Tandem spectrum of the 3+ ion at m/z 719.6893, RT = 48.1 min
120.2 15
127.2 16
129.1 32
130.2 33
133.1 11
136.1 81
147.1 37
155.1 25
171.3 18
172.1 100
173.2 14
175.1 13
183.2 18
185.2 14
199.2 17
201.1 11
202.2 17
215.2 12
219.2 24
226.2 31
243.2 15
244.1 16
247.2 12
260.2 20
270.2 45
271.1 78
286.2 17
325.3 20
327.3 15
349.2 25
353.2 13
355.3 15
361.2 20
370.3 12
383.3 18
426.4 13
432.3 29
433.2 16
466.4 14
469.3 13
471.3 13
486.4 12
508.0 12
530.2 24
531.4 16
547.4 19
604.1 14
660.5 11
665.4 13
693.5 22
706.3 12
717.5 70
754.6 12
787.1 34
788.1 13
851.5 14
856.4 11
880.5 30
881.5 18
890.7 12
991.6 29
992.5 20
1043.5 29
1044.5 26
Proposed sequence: unassigned
Measured neutral mass: 2156.046 Da

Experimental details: The sample was sourced from Flavobacterium sp. 316. Digestion of the proteins employed trypsin. The instrument was Orbitrap Fusion ETD. Fragment masses are of low resolution, good to about 0.5 m/z.